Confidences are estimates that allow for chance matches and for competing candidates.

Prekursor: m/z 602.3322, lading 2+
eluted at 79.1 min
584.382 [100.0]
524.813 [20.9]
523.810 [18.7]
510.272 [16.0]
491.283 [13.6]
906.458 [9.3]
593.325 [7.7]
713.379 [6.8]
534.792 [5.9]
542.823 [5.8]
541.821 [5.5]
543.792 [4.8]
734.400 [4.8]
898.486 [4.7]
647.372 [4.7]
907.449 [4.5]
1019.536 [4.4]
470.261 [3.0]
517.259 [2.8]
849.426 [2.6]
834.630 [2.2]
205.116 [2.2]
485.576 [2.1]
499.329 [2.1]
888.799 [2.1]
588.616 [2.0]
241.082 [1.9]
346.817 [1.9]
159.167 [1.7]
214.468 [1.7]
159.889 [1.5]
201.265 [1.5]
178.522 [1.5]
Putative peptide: LALGDSGVGKTSV
Estimated probability: 99%
Also possible: n/a
PTMs: none
Molecular formula: C51H90N14O19
Intensity explained: 33%
Bonds covered: 9 of 12
Organism: Homo sapiens
Residues the ladder does not order: L1-A2, G7-V8, G9-K10
Identified fragments:
  205.116 y2
  470.261 b5
  491.283 y5
  510.272 y11^2
  534.792 b12-18^2
  543.792 b12^2
  593.325 p-18^2
  647.372 y7
  713.379 b8
  734.400 y8
  849.426 y9
  898.486 b10
  906.458 y10
  1019.536 y11

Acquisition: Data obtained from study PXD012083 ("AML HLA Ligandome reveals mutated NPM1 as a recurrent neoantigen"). Sampled organism(s): Homo sapiens. The sample: material: peripheral blood mononuclear cells; clinical group: acute myeloid leukemia; extract: HLA-bound peptides (immunoprecipitation). The experiment did not involve protease digestion of the sample. The method of fragmentation was CID.